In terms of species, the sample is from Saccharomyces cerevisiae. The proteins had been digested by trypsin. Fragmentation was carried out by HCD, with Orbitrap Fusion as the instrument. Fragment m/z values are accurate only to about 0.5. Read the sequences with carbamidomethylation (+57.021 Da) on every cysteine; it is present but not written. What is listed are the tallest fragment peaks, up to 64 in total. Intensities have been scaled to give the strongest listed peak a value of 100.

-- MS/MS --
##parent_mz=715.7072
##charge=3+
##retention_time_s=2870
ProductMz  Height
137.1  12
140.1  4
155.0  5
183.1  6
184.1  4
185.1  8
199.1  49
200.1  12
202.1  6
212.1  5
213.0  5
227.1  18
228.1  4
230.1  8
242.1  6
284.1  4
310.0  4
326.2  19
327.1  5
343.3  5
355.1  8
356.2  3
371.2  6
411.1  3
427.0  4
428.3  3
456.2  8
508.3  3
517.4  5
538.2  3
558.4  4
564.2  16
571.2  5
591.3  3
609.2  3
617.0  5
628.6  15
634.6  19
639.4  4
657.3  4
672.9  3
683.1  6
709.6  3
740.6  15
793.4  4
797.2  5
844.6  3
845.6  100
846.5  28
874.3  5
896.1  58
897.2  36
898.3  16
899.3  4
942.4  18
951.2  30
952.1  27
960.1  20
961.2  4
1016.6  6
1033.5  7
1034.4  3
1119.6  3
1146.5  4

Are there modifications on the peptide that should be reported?
Yes (a heavy SILAC label on K11 and a heavy SILAC label on K19).

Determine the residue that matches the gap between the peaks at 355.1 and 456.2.
That is a gap of 101.1, so it matches threonine (T) (residue mass 101.0).

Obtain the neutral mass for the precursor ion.
It is 2144.100 Da, since (m/z − 1.00728) × 3 gives that value.

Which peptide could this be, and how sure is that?
LLQTPIDMSLK(+8.01)PNDAESEK(+8.01)
Match probability: 0.99

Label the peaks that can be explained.
137.1 [y1-H2O], 155.0 [y1], 199.1 [a2], 227.1 [b2], 284.1 [y2], 355.1 [b3], 371.2 [y3], 456.2 [b4], 517.4 [y9 2+], 564.2 [y15 3+], 571.2 [y5], 634.6 [y17-H2O 3+ or y17-NH3 3+], 740.6 [y13 2+], 845.6 [y15 2+], 896.1 [y16 2+], 960.1 [y17 2+], 1033.5 [y9], 1034.4 [y9 isotope], 1146.5 [y10]

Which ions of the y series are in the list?
y1, y2, y3, y5, y9, y10, y13, y15, y16 and y17.